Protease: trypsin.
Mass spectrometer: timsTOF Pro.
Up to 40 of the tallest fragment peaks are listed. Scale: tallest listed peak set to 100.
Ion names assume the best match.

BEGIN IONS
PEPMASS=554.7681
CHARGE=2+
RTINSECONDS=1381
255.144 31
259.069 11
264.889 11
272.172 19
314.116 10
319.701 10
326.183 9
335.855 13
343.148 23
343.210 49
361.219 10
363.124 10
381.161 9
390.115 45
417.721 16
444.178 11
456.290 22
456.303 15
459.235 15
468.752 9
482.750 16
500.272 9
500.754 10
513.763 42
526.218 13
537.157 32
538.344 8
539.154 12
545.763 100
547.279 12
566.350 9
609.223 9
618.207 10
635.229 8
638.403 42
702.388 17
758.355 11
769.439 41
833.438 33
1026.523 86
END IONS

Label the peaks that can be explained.
545.763 = p-H2O 2+, 343.210 = y3, 390.115 = b3-NH3, 638.403 = y6-CH4SO, 769.439 = y7-CH4SO, 833.438 = y7, 537.157 = b4-NH3, 255.144 = y2-NH3, 456.290 = y4, 272.172 = y2, 702.388 = y6, 326.183 = y3-NH3, 538.344 = y5-NH3, 635.229 = b5-H2O

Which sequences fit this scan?
QM[Oxidation]MM[Oxidation]VLAPR
Chance of being right: 0.90
Could also be: QMM[Oxidation]M[Oxidation]VLAPR - 0.05